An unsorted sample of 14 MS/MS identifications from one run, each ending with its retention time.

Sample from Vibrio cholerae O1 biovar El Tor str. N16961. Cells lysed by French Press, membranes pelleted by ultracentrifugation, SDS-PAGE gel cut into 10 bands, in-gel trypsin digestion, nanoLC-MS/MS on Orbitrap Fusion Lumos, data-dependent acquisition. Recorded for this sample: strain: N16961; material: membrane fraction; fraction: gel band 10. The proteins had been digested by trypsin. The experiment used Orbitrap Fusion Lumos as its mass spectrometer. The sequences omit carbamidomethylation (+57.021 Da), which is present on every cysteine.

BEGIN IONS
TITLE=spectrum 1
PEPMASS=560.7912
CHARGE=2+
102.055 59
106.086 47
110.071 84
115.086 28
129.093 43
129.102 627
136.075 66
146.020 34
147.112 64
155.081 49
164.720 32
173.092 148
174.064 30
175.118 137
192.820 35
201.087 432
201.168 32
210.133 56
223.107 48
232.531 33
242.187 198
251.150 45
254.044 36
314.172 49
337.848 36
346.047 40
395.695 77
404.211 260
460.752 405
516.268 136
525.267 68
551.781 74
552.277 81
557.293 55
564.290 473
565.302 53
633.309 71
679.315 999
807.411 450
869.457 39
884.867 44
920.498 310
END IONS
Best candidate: AELKDNQFR, probability 99%
Fragment annotation: imm E 102.055 | a2 173.092 | y1 175.118 | b2 201.087 | internal-LK 242.187 | b3 314.172 | y6-NH3++ 395.695 | y6++ 404.211 | y7++ 460.752 | y8-H2O++ 516.268 | y8++ 525.267 | precursor-H2O++ 551.781 | precursor-NH3++ 552.277 | b5 557.293 | y4 564.290 | y5 679.315 | y6 807.411 | y7 920.498
RT (min): 13.0

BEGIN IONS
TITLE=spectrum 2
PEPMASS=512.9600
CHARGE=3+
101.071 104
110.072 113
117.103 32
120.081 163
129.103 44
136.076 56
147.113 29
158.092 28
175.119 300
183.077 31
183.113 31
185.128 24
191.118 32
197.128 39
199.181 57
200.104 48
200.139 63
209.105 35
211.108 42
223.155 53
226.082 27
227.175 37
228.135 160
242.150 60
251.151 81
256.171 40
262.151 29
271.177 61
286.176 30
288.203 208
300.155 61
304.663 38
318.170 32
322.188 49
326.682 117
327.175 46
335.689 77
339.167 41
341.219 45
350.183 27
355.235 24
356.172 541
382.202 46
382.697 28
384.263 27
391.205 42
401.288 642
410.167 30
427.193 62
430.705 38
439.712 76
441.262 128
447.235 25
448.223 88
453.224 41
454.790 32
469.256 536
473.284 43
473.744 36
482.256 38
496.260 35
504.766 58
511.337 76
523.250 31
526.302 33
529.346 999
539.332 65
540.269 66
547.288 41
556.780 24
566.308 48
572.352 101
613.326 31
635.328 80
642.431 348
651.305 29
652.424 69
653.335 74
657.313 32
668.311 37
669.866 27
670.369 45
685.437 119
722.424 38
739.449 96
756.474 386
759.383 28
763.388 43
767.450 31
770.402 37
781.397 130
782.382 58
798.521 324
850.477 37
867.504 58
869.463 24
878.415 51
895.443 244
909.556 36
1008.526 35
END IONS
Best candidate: FAHIPSQNLQLLR, probability 99%
Fragment annotation: imm Q 101.071 | imm H 110.072 | imm F 120.081 | y1-NH3 158.092 | y1 175.119 | a2 191.118 | internal-LL-CO 199.181 | internal-NL-CO 200.139 | internal-AH 209.105 | internal-HI-CO 223.155 | internal-LL 227.175 | internal-NL 228.135 | internal-LQ 242.150 | internal-HI 251.151 | y2-NH3 271.177 | y2 288.203 | b6-H2O++ 318.170 | internal-AHI 322.188 | b6++ 327.175 | internal-LQL 355.235 | b3 356.172 | b7-H2O++ 382.202 | y3-NH3 384.263 | b7++ 391.205 | y3 401.288 | internal-PSQN 427.193 | b8-NH3++ 439.712 | a4 441.262 | b8++ 448.223 | b4 469.256 | b9++ 504.766 | y4-H2O 511.337 | y9-NH3++ 526.302 | y4 529.346 | b5 566.308 | b6-H2O 635.328 | y5 642.431 | b6 653.335 | y6-NH3 739.449 | y6 756.474 | b7-H2O 763.388 | b7 781.397 | y7-NH3 867.504 | b8-NH3 878.415 | b8 895.443 | b9 1008.526
RT (min): 21.1

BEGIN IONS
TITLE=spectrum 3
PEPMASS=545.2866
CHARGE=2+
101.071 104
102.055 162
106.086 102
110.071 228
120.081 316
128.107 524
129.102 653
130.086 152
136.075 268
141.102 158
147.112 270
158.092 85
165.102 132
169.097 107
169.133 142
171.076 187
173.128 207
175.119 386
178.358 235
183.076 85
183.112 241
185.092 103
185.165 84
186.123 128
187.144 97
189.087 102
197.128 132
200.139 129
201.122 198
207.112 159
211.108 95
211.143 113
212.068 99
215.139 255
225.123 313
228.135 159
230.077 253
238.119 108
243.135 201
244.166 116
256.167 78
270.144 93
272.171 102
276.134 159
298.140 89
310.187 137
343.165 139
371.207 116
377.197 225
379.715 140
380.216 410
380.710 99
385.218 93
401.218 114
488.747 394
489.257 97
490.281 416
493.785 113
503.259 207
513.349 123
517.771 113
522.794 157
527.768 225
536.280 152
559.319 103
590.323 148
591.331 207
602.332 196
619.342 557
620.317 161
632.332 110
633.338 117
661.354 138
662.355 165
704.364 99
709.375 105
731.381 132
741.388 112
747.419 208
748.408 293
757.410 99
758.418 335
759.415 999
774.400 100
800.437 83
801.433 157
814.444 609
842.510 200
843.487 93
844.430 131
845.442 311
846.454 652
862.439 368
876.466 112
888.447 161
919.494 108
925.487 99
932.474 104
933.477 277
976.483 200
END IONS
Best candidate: LNDKEIAMR, probability 90%
Fragment annotation: imm E 102.055 | y1-NH3 158.092 | y1 175.119 | a2 200.139 | b2-NH3 211.108 | b2 228.135 | b3 343.165 | y3 377.197 | y8++ 488.747 | y4 490.281 | precursor-H2O++ 536.280 | y6 747.419 | y7-H2O 844.430 | y7 862.439 | y8 976.483
RT (min): 13.9

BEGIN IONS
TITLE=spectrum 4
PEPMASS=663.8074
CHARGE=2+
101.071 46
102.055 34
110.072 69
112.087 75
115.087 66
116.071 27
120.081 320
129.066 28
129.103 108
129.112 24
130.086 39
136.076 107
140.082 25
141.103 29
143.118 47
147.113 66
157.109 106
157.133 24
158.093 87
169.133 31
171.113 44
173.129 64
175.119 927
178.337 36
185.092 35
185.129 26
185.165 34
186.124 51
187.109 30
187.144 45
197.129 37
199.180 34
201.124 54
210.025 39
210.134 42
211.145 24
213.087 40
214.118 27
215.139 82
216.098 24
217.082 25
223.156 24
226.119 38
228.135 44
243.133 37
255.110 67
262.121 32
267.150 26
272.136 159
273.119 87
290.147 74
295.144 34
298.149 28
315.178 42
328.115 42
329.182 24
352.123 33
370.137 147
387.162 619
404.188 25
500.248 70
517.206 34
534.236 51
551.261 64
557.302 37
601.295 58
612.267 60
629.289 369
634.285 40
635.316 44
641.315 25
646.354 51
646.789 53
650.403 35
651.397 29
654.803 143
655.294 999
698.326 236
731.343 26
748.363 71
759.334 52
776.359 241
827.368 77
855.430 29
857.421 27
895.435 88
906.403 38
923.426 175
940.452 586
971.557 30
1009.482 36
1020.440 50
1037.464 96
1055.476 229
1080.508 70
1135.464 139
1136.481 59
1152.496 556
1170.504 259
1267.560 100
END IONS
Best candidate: RDDLEFFNDR, probability 99%
Fragment annotation: imm E 102.055 | imm R-NH3 112.087 | imm F 120.081 | a1 129.112 | y1-H2O 157.109 | y1-NH3 158.093 | y1 175.119 | internal-LE-CO 215.139 | internal-LE 243.133 | b2-NH3 255.110 | internal-FN 262.121 | internal-FF-CO 267.150 | b2 272.136 | y2-NH3 273.119 | y2 290.147 | internal-FF 295.144 | b3-NH3 370.137 | b3 387.162 | y3 404.188 | b4 500.248 | y4-NH3 534.236 | y4 551.261 | a5 601.295 | b5-NH3 612.267 | b5 629.289 | precursor-H2O++ 654.803 | precursor-NH3++ 655.294 | y5 698.326 | a6 748.363 | b6-NH3 759.334 | b6 776.359 | y6 827.368 | a7 895.435 | b7-NH3 906.403 | b7 923.426 | y7 940.452 | b8-NH3 1020.440 | b8 1037.464 | y8 1055.476 | b9-NH3 1135.464 | b9 1152.496 | y9 1170.504
RT (min): 20.2

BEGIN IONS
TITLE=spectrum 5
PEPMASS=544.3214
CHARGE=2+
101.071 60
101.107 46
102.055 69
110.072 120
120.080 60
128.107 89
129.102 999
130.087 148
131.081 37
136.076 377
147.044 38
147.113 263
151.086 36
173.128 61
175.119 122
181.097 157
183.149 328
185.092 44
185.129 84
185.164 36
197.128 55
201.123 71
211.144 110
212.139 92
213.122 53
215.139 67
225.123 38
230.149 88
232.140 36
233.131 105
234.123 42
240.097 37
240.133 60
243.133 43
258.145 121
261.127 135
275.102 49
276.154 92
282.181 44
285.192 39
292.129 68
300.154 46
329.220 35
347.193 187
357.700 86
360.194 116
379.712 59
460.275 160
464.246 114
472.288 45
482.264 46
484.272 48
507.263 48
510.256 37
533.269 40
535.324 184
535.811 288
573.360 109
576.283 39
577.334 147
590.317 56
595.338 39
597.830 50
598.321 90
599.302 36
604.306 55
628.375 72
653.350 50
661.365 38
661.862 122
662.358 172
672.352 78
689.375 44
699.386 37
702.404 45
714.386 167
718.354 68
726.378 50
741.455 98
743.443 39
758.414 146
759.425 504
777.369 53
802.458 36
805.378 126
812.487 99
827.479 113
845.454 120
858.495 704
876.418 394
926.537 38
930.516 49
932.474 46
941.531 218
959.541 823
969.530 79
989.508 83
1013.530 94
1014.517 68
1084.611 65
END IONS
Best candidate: KTVGEILAEK, probability 99%
Fragment annotation: a1 101.107 | imm E 102.055 | y1-H2O 129.102 | y1-NH3 130.087 | y1 147.113 | b2-H2O 212.139 | b2-NH3 213.122 | b2 230.149 | b5++ 258.145 | y2 276.154 | internal-GEI 300.154 | b3 329.220 | y3 347.193 | y4 460.275 | precursor-NH3++ 535.811 | y5 573.360 | y6 702.404 | b7 741.455 | y7 759.425 | b8 812.487 | y8 858.495 | b9 941.531 | y9 959.541
RT (min): 16.3

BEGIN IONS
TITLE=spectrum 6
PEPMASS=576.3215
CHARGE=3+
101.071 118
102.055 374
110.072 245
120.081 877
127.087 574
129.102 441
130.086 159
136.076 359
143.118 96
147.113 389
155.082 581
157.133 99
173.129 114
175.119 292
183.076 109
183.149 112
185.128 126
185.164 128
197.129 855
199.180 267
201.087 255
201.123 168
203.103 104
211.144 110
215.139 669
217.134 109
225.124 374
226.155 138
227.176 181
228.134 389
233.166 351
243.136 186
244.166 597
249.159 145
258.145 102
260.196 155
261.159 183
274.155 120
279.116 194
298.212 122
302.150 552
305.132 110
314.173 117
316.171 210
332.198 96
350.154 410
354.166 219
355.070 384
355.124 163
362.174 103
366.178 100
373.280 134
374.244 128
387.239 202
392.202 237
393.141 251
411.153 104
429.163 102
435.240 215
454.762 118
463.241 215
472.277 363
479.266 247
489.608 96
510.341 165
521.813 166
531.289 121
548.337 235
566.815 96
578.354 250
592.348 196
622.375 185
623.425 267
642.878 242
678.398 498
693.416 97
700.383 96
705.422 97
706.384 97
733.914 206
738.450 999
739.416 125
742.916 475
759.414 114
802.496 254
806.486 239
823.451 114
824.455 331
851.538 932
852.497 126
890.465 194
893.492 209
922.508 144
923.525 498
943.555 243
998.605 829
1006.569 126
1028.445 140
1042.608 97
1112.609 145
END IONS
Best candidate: ELEAEIVHALHQLPK, probability 99%
Fragment annotation: imm Q 101.071 | a1 102.055 | imm H 110.072 | y1-H2O 129.102 | y1-NH3 130.086 | y1 147.113 | a2 215.139 | b2-H2O 225.124 | y2-H2O 226.155 | b2 243.136 | y2 244.166 | internal-LEA 314.173 | b3-H2O 354.166 | y8++ 472.277 | internal-EIVH 479.266 | y9++ 521.813 | y10++ 578.354 | y5 622.375 | y11++ 642.878 | y12++ 678.398 | y13-H2O++ 733.914 | y13++ 742.916 | y7 806.486 | y8 943.555 | y9 1042.608
Probably mixed in: GPFIDLHLLK (2+, m/z 576.84): b2 155.082 | y2 260.196 | b3 302.150 | y3 373.280 | y4 510.341 | y5 623.425 | y6 738.450 | y7 851.538 | b8 893.492 | y8 998.605 | b9 1006.569
RT (min): 22.3

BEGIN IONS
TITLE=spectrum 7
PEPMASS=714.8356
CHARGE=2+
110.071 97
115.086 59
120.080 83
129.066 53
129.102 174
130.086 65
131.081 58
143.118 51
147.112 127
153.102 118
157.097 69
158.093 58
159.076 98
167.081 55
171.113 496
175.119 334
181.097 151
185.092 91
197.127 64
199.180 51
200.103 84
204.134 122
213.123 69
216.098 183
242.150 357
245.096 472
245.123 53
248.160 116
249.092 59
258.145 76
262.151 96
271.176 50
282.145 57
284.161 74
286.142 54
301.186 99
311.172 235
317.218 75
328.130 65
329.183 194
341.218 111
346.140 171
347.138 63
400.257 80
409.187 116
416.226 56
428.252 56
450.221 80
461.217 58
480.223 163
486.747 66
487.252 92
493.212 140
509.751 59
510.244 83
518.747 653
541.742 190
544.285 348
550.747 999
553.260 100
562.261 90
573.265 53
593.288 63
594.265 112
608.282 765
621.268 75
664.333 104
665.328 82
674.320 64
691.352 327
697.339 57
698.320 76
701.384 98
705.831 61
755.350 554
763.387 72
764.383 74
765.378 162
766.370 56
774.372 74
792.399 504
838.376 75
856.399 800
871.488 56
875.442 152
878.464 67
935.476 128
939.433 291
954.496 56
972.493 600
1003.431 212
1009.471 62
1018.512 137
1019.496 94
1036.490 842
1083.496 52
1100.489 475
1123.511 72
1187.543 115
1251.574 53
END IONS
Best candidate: IGASPM[+15.9949]TFGAAM[+15.9949]SR, probability 99%
Fragment annotation: imm F 120.080 | internal-GA 129.066 | internal-AS-CO 131.081 | a2 143.118 | b2-H2O 153.102 | internal-SP-CO 157.097 | y1-NH3 158.093 | internal-AS 159.076 | internal-SP-H2O 167.081 | b2 171.113 | y1 175.119 | internal-SP 185.092 | internal-GAA 200.103 | internal-GAS 216.098 | b3 242.150 | internal-PM[+15.9949] 245.096 | y2-NH3 245.123 | internal-M[+15.9949]T 249.092 | y2 262.151 | a4 301.186 | b4-H2O 311.172 | internal-PM[+15.9949]T-H2O 328.130 | b4 329.183 | internal-PM[+15.9949]T 346.140 | internal-GAAM[+15.9949] 347.138 | y3 409.187 | y4-CH4SO 416.226 | y4 480.223 | y9-H2O++ 493.212 | y10-CH4SO++ 518.747 | y10-H2O++ 541.742 | y6-CH4SO 544.285 | y10++ 550.747 | y11-CH4SO++ 562.261 | b6 573.265 | y11++ 594.265 | y6 608.282 | y12-NH3++ 621.268 | b7 674.320 | y7-CH4SO 691.352 | precursor-H2O++ 705.831 | y7 755.350 | y8-CH4SO 792.399 | y8 856.399 | y9-CH4SO 939.433 | y9 1003.431 | y10-CH4SO 1036.490 | y10 1100.489 | y13-CH4SO 1251.574
RT (min): 15.9

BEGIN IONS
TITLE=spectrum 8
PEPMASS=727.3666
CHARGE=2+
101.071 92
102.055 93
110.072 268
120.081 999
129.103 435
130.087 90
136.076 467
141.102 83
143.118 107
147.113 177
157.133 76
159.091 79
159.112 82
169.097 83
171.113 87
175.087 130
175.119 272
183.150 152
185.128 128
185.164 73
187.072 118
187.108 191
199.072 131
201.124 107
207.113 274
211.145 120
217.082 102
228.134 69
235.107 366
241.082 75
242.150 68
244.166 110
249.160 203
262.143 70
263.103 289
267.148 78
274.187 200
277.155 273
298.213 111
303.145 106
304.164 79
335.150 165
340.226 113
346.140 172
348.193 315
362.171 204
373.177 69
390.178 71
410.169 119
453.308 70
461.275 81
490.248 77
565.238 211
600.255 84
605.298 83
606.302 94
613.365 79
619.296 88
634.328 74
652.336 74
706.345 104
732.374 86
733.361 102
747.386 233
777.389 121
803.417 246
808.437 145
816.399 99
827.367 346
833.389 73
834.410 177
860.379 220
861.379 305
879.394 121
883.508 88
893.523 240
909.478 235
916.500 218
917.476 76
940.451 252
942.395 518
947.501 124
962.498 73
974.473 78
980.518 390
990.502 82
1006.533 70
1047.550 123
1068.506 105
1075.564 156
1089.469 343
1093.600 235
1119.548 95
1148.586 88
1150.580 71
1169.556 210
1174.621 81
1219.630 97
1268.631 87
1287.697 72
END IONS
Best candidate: AYATMIALEVEDK, probability 99%
Fragment annotation: imm E 102.055 | y1-H2O 129.103 | y1-NH3 130.087 | imm Y 136.076 | y1 147.113 | a2 207.113 | b2 235.107 | y2 262.143 | y3-H2O 373.177 | y4 490.248 | y5 619.296 | y6 732.374 | y7 803.417 | y8 916.500 | y9 1047.550 | y10 1148.586 | y11 1219.630
RT (min): 22.1

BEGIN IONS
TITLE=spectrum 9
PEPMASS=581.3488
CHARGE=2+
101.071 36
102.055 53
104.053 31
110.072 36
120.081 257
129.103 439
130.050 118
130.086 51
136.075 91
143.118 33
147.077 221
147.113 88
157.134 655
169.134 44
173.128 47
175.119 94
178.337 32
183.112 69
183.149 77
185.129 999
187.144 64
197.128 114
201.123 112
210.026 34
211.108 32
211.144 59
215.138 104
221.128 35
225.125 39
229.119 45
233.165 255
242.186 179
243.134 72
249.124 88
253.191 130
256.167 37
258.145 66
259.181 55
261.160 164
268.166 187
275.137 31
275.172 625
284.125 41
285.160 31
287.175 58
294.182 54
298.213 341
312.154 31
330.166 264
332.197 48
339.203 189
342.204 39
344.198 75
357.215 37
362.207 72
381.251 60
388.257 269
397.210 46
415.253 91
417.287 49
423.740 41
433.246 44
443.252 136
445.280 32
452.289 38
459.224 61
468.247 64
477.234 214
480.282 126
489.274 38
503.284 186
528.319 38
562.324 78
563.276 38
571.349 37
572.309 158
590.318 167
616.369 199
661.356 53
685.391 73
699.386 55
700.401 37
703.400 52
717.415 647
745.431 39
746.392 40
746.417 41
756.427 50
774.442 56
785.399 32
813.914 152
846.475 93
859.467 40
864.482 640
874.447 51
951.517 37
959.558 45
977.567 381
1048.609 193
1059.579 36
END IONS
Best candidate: LALFTLDIKQ, probability 99%
Fragment annotation: imm Q 101.071 | imm F 120.081 | y1-NH3 130.050 | y1 147.077 | a2 157.134 | b2 185.129 | internal-TL-CO 187.144 | internal-TL-H2O 197.128 | internal-LD-CO 201.123 | internal-TL 215.138 | internal-FT-CO 221.128 | internal-LD 229.119 | internal-LF-CO 233.165 | internal-IK 242.186 | internal-FT 249.124 | y2-NH3 258.145 | internal-LF 261.160 | y2 275.172 | b3 298.213 | internal-TLD-H2O 312.154 | internal-TLD 330.166 | internal-ALF 332.197 | internal-LDI 342.204 | internal-LFT-H2O 344.198 | internal-DIK 357.215 | internal-LFT 362.207 | y3 388.257 | a4 417.287 | y7-H2O++ 423.740 | internal-ALFT 433.246 | internal-TLDI 443.252 | b4 445.280 | internal-FTLD 477.234 | y8-H2O++ 480.282 | y4 503.284 | b5-H2O 528.319 | y5 616.369 | y6 717.415 | b7-H2O 756.427 | b7 774.442 | y7-H2O 846.475 | y7 864.482 | y8-H2O 959.558 | y8 977.567 | y9 1048.609
RT (min): 23.1

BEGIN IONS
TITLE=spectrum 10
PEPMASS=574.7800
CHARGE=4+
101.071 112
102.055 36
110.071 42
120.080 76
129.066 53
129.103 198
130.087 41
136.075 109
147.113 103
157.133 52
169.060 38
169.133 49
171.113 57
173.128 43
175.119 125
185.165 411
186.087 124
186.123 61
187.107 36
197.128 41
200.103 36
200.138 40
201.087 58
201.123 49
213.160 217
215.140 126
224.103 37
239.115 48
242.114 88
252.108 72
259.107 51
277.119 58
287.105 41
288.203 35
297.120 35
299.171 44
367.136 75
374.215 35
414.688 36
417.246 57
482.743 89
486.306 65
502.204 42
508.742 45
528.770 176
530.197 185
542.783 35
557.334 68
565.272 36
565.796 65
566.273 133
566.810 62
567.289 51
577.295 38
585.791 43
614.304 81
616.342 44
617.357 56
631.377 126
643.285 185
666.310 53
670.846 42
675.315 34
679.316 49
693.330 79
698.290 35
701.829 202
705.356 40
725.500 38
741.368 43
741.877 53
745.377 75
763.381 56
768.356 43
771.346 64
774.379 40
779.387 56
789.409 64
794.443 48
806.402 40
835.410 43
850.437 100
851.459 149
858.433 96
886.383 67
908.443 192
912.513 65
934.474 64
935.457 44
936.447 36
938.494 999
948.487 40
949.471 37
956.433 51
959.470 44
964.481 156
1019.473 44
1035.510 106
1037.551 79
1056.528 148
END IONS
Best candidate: NHDYLQGQIGNPTGEDAPNKK, probability 99%
Fragment annotation: imm Q 101.071 | imm E 102.055 | imm H 110.071 | y1-H2O 129.103 | y1-NH3 130.087 | imm Y 136.075 | y1 147.113 | b2 252.108 | internal-LQG 299.171 | b3 367.136 | b7++ 414.688 | y4 486.306 | a4 502.204 | y10++ 528.770 | b4 530.197 | y5 557.334 | y11++ 585.791 | y12++ 614.304 | b5 643.285 | y13++ 670.846 | y15++ 763.381 | b6 771.346 | y8 858.433 | b8 956.433 | y9 959.470 | y10 1056.528
RT (min): 15.8

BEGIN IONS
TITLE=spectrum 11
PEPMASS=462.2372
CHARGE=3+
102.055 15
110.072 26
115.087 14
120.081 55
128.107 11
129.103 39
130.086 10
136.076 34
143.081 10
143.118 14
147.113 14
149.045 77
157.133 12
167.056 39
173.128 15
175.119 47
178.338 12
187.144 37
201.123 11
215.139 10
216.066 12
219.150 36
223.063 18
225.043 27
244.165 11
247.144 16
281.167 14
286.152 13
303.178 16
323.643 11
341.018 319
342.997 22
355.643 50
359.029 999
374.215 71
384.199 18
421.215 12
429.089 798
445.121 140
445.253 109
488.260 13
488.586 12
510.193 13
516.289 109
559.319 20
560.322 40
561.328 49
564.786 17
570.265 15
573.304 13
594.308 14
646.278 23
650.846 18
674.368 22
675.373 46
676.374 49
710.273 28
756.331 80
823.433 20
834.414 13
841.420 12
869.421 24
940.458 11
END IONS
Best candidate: FVHGEEGLAAAQR, probability 99%
Fragment annotation: imm E 102.055 | imm H 110.072 | imm F 120.081 | y1 175.119 | a2 219.150 | b2 247.144 | y2-NH3 286.152 | y2 303.178 | y3 374.215 | b3 384.199 | y4 445.253 | y5 516.289 | b5 570.265 | b7 756.331 | a8 841.420 | b8 869.421 | b9 940.458
RT (min): 14.8

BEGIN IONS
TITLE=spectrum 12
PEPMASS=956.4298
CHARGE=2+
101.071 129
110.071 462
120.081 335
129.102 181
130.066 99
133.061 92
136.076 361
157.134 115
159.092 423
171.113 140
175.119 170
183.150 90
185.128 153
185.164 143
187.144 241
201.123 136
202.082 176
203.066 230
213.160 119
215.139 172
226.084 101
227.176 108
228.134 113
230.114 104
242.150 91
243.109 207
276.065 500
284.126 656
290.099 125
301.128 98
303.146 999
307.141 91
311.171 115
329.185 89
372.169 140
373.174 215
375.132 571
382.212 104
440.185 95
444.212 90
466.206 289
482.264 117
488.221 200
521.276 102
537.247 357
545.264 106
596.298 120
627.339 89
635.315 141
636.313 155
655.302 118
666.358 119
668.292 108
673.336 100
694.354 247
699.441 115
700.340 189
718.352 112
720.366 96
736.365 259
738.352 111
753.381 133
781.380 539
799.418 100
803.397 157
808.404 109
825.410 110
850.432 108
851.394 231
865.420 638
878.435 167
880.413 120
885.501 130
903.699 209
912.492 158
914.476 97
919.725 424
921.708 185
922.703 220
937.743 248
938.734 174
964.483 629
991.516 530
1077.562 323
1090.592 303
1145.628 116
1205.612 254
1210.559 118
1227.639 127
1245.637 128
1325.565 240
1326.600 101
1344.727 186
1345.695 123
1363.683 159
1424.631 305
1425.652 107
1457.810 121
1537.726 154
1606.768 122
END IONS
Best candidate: DCVIVDDMIDTGGTLCK, probability 99%
Fragment annotation: y1-H2O 129.102 | b2 276.065 | y2 307.141 | b3 375.132 | b4 488.221 | y4 521.276 | y6 635.315 | y7-H2O 718.352 | y7 736.365 | y8 851.394 | y9 964.483 | y11 1210.559 | y12 1325.565 | y13 1424.631 | y14 1537.726
Probably mixed in: LGSDIAHSPIVDSANQWLVGATVAYHF (3+, m/z 956.82): b2 171.113 | y2 303.146 | b4 373.174 | y3 466.206 | y4 537.247 | y5 636.313 | b7 694.354 | b8 781.380 | y7 808.404 | y8 865.420 | b9 878.435 | b10 991.516 | b11 1090.592 | b12 1205.612 | b14 1363.683
RT (min): 25.2

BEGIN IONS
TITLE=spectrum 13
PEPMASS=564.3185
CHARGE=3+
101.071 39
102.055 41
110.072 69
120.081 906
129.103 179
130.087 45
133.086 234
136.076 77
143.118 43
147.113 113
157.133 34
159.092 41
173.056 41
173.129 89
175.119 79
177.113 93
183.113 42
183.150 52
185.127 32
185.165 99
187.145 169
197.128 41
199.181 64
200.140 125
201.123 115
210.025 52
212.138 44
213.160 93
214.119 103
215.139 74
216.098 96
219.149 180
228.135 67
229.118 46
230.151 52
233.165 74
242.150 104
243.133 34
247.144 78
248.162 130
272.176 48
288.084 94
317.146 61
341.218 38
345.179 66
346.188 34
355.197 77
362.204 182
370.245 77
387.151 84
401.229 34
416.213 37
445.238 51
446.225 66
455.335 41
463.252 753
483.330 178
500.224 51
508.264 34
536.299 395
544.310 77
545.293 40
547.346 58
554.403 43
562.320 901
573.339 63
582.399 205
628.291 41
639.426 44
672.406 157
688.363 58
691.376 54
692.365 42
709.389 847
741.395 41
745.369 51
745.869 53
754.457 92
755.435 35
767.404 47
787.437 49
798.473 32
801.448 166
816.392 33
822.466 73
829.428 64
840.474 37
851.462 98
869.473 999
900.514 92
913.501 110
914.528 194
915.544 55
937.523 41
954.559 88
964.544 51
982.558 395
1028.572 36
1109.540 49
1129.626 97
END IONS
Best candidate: KIQIVGDDLFVTNTK, probability 99%
Fragment annotation: imm Q 101.071 | imm F 120.081 | y1-H2O 129.103 | y1-NH3 130.087 | y1 147.113 | internal-GD 173.056 | internal-VT-CO 173.129 | b3-NH3++ 177.113 | internal-VT-H2O 183.113 | internal-VT 201.123 | internal-TN 216.098 | internal-FV-CO 219.149 | internal-DL 229.118 | y2-H2O 230.151 | b4-H2O++ 233.165 | internal-IQ 242.150 | internal-FV 247.144 | y2 248.162 | internal-GDD 288.084 | internal-TNT 317.146 | internal-QIV 341.218 | y3-NH3 345.179 | y6++ 355.197 | y3 362.204 | b3 370.245 | internal-VGDD 387.151 | internal-VTNT 416.213 | y4-H2O 445.238 | y4-NH3 446.225 | a4 455.335 | y4 463.252 | b4 483.330 | y5-H2O 544.310 | y5-NH3 545.293 | a5 554.403 | y5 562.320 | b5 582.399 | b6 639.426 | y6-H2O 691.376 | y6-NH3 692.365 | y6 709.389 | y7 822.466 | b8-H2O 851.462 | b8 869.473 | a9 954.559 | b9-H2O 964.544 | b9 982.558 | y10 1109.540 | b10 1129.626
Probably mixed in: VLLIDGALNAK (2+, m/z 563.85): b2 213.160 | y6 573.339 | y7 688.363 | y8 801.448 | y9 914.528
RT (min): 21.4

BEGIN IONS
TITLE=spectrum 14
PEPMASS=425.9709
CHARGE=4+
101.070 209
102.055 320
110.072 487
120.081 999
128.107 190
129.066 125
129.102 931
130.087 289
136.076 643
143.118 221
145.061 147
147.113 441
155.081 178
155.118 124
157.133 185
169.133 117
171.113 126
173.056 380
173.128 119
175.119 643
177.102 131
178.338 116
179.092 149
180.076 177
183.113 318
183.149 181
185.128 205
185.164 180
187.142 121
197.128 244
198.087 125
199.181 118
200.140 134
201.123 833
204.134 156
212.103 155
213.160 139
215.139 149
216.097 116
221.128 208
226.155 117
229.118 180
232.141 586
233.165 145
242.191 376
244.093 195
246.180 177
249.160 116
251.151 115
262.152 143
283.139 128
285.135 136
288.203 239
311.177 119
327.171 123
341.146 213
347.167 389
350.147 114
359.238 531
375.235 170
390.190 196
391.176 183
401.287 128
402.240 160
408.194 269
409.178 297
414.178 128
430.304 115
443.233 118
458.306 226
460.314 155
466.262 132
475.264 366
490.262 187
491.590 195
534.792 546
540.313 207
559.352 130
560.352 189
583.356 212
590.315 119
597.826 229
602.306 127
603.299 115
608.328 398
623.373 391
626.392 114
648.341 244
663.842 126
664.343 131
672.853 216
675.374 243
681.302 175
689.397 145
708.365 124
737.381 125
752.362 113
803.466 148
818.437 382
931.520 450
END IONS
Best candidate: LDGAEFHLETLKDGR, probability 99%
Fragment annotation: imm E 102.055 | imm H 110.072 | imm F 120.081 | y1 175.119 | a2 201.123 | b2 229.118 | y2 232.141 | internal-DGA 244.093 | y8+++ 311.177 | y3 347.167 | internal-EFH 414.178 | y8++ 466.262 | y4 475.264 | y13+++ 491.590 | y9++ 534.792 | y10++ 608.328 | y11-H2O++ 663.842 | y11-NH3++ 664.343 | y11++ 672.853 | y6 689.397 | y12++ 708.365 | y7 818.437 | y8 931.520
RT (min): 19.1